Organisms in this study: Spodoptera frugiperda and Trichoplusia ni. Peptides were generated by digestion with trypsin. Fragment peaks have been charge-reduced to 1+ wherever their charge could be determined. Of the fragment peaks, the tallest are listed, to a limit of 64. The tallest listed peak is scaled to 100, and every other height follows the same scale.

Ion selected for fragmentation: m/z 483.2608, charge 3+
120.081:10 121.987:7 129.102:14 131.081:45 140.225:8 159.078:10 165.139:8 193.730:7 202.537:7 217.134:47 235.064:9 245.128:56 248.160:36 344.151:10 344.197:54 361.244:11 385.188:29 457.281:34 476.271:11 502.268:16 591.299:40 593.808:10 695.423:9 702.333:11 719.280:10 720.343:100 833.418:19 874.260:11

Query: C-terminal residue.
It is lysine (K).

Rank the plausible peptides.
1. SAPFVLIEDDLTK [confident, 99%]

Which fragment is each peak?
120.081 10 imm(F)
121.987 7 ?
129.102 14 y1-H2O
131.081 45 a2
140.225 8 ?
159.078 10 b2
165.139 8 ?
193.730 7 ?
202.537 7 ?
217.134 47 PF-CO internal
235.064 9 ?
245.128 56 PF internal
248.160 36 y2
344.151 10 ?
344.197 54 PFV internal
361.244 11 y3
385.188 29 b4-H2O
457.281 34 PFVL internal
476.271 11 y4
502.268 16 b5
591.299 40 y5
593.808 10 ?
695.423 9 ?
702.333 11 y6-H2O
719.280 10 ?
720.343 100 y6
833.418 19 y7
874.260 11 ?